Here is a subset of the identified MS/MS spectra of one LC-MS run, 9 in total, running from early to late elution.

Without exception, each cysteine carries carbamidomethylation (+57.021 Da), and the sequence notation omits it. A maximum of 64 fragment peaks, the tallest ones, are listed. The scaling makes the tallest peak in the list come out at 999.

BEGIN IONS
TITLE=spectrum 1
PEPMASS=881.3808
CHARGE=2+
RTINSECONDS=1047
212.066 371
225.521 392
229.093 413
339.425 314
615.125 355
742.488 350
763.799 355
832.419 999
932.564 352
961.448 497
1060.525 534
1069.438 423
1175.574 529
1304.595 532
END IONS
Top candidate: NNNDEDVESNNADALK
Posterior probability: 90%
Share of listed intensity explained: 60%
Stretches of unproven order: N3-D4, S9-K16
Explained peaks: 212.066 -> b2-NH3; 229.093 -> b2; 832.419 -> y8; 961.448 -> y9; 1060.525 -> y10; 1175.574 -> y11; 1304.595 -> y12

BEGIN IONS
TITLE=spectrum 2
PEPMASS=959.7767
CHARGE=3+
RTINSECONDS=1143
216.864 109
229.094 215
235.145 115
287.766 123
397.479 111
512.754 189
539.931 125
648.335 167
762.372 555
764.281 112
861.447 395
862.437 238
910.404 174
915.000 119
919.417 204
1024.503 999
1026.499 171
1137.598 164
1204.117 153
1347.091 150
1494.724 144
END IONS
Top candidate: SVGNNNNNNINNNENNIYVNESEKR
Posterior probability: 90%
Share of listed intensity explained: 63%
Stretches of unproven order: S1-N13, E14-N16, E21-R25
Explained peaks: 229.094 -> NN internal; 512.754 -> y8^2; 648.335 -> y5; 762.372 -> y6; 861.447 -> y7; 910.404 -> y15-NH3^2; 1024.503 -> y8; 1137.598 -> y9; 1494.724 -> y12

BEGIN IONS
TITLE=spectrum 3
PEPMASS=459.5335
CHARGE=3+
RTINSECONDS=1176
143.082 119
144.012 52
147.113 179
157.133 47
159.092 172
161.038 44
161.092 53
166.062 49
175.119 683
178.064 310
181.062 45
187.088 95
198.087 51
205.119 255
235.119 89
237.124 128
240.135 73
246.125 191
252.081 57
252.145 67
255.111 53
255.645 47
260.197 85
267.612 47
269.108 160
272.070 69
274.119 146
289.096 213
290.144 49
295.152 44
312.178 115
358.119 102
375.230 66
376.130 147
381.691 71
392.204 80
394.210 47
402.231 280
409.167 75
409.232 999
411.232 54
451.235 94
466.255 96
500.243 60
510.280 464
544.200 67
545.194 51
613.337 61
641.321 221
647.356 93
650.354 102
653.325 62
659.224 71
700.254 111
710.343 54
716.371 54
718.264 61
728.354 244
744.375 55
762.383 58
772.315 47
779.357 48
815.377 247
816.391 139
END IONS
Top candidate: CQSWSSMTPHR
Posterior probability: 99%
Share of listed intensity explained: 57%
Stretches of unproven order: C1-Q2
Explained peaks: 159.092 -> immonium W; 175.119 -> y1; 205.119 -> y3^2; 235.119 -> PH internal; 246.125 -> SW-CO internal; 255.645 -> y4^2; 272.070 -> b2-NH3; 274.119 -> SW internal; 289.096 -> b2; 295.152 -> y2-NH3; 312.178 -> y2; 358.119 -> b3-H2O; 376.130 -> b3; 392.204 -> y3-NH3; 409.232 -> y3; 510.280 -> y4; 544.200 -> b4-H2O; 641.321 -> y5; 710.343 -> y6-H2O; 718.264 -> b6-H2O; 728.354 -> y6; 815.377 -> y7

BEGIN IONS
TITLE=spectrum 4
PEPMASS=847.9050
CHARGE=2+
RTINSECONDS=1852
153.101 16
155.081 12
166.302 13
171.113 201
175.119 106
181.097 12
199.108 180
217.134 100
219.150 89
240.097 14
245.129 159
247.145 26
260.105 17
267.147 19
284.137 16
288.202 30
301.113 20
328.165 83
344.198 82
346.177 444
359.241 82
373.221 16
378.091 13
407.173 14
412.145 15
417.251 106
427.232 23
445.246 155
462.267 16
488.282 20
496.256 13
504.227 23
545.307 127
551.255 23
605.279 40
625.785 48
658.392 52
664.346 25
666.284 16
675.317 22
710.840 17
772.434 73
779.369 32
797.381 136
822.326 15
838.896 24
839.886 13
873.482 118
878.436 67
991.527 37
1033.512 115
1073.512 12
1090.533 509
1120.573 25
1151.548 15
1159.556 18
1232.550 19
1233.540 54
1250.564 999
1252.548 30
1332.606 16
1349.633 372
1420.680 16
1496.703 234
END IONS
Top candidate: TPFVCGCTNLGEALR
Posterior probability: 99%
Share of listed intensity explained: 91%
Stretches of unproven order: none
Explained peaks: 171.113 -> a2; 175.119 -> y1; 181.097 -> b2-H2O; 199.108 -> b2; 217.134 -> PF-CO internal; 219.150 -> FV-CO internal; 245.129 -> PF internal; 247.145 -> FV internal; 260.105 -> VC internal; 288.202 -> y2; 328.165 -> b3-H2O; 344.198 -> PFV internal; 346.177 -> b3; 359.241 -> y3; 378.091 -> CGC internal; 407.173 -> FVC internal; 417.251 -> a4; 427.232 -> b4-H2O; 445.246 -> b4; 488.282 -> y4; 504.227 -> PFVC internal; 545.307 -> y5; 605.279 -> b5; 625.785 -> y11^2; 658.392 -> y6; 675.317 -> y12^2; 772.434 -> y7; 797.381 -> y14^2; 822.326 -> b7; 838.896 -> precursor-H2O^2; 873.482 -> y8; 1033.512 -> y9; 1073.512 -> y10-NH3; 1090.533 -> y10; 1232.550 -> y11-H2O; 1233.540 -> y11-NH3; 1250.564 -> y11; 1332.606 -> y12-NH3; 1349.633 -> y12; 1496.703 -> y13

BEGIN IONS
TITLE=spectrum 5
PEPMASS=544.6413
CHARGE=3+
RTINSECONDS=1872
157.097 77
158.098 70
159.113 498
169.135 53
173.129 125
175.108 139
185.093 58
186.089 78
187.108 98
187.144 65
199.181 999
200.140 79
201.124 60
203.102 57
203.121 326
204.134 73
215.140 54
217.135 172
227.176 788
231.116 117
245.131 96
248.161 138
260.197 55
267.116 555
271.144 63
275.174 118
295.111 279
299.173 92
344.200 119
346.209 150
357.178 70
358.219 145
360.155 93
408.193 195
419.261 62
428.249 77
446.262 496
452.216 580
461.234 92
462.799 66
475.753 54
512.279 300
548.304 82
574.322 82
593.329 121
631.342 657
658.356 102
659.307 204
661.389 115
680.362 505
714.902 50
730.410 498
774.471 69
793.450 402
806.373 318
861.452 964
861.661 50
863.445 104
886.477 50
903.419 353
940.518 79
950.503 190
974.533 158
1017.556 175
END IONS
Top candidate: KEMRILMVGLDAAGK
Posterior probability: 99%
Share of listed intensity explained: 25%
Stretches of unproven order: K1-I5, G14-K15
Explained peaks: 186.089 -> b3-H2O^2; 187.108 -> y2-NH3; 204.134 -> y2; 275.174 -> y3; 344.200 -> LMV internal; 346.209 -> y4; 357.178 -> GLDA internal; 358.219 -> ILM internal; 461.234 -> y5; 574.322 -> y6; 631.342 -> y7; 730.410 -> y8; 861.452 -> y9; 974.533 -> y10
Probable second peptide in the scan: M[+15.9949]FLSFPTTK (2+, m/z 544.28): 248.161 -> y2; 295.111 -> b2; 408.193 -> b3; 446.262 -> y4; 593.329 -> y5; 680.362 -> y6; 793.450 -> y7; 940.518 -> y8

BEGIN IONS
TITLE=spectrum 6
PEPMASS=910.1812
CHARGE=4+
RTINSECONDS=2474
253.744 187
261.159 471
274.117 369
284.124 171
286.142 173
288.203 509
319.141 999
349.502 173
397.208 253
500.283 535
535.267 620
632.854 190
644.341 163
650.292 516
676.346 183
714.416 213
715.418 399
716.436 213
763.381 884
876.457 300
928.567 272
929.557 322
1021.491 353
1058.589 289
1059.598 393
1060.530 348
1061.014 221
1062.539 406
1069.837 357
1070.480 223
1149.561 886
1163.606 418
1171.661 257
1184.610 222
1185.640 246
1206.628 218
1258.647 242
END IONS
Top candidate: GNFLFTSESVNEGHPDKICDQISDAILDSCLR
Posterior probability: 90%
Share of listed intensity explained: 39%
Stretches of unproven order: G1-F3, L4-I22, D24-A25, S29-C30, L31-R32
Explained peaks: 288.203 -> y2; 319.141 -> b3; 535.267 -> y4; 650.292 -> y5; 763.381 -> y6; 876.457 -> y7; 1062.539 -> y9; 1149.561 -> y10

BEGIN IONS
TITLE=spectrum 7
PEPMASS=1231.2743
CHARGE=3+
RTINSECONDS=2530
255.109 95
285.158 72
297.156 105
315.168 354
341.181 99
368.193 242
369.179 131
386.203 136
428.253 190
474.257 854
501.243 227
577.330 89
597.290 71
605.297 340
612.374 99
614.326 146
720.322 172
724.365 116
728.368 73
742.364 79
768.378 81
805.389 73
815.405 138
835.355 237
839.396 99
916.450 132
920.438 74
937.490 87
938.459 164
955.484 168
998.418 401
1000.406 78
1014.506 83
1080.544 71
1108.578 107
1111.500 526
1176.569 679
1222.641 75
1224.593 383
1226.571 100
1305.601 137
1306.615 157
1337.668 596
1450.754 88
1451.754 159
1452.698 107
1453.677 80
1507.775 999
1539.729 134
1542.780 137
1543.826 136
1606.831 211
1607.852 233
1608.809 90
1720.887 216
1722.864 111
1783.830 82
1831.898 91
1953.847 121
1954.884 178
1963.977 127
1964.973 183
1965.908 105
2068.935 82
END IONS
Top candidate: NSLLLAPMPTASTSQILGNNESFEPYTSNIYYR
Posterior probability: 90%
Share of listed intensity explained: 26%
Stretches of unproven order: N1-L3, L5-A6, P7-L17, G18-E21, P25-Y26, Y31-R33
Explained peaks: 297.156 -> b3-H2O; 315.168 -> b3; 428.253 -> b4; 501.243 -> y3; 612.374 -> b6; 614.326 -> y4; 728.368 -> y5; 815.405 -> y6; 916.450 -> y7; 1176.569 -> y9; 1305.601 -> y10; 1306.615 -> y10 isotope; 1452.698 -> y11; 1539.729 -> y12; 1607.852 -> b16-H2O; 1608.809 -> b16-NH3; 1953.847 -> y16
Probable second peptide in the scan: LNGTLDQNVGILILYDDMPETK (2+, m/z 1231.63): 285.158 -> b3; 386.203 -> b4; 474.257 -> y4; 605.297 -> y5; 720.322 -> y6; 835.355 -> y7; 955.484 -> b9; 998.418 -> y8; 1111.500 -> y9; 1337.668 -> y11; 1450.754 -> y12; 1507.775 -> y13; 1606.831 -> y14; 1720.887 -> y15; 1963.977 -> y17

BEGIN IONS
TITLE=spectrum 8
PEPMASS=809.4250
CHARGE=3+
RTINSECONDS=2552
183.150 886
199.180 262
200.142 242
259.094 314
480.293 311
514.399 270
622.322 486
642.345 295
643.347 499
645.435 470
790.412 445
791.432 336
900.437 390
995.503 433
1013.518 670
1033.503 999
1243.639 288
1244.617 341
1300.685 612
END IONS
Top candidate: EEIGKVDEILGPINEFYFSVK
Posterior probability: 90%
Share of listed intensity explained: 53%
Stretches of unproven order: I3-E8, L10-G11, P12-I13, N14-E15, Y17-K21
Explained peaks: 259.094 -> b2; 622.322 -> y10^2; 643.347 -> y5; 790.412 -> y6; 900.437 -> b8; 995.503 -> b9-H2O; 1013.518 -> b9; 1033.503 -> y8; 1243.639 -> y10

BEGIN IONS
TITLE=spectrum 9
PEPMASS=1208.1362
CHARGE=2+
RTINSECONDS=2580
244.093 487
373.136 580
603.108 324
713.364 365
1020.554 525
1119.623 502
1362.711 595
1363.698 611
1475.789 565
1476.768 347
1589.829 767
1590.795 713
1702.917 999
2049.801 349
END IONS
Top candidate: NEEINILNLQDVSVSTFNIPR
Posterior probability: 90%
Share of listed intensity explained: 65%
Stretches of unproven order: N1-E2, I4-I6, Q10-D11, S13-R21
Explained peaks: 244.093 -> b2; 373.136 -> b3; 1020.554 -> y9; 1119.623 -> y10; 1362.711 -> y12; 1475.789 -> y13; 1589.829 -> y14; 1702.917 -> y15

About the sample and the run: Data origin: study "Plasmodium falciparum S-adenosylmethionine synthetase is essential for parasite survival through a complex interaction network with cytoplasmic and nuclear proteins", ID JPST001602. Conditions of this sample: organism: Plasmodium falciparum; strain: NF54; extract: streptavidin pull-down of biotinylated proteins; method: nanoLC-MS/MS Orbitrap Exploris 480 DDA positive mode. Proteolytic enzyme: trypsin. Fragmentation by HCD.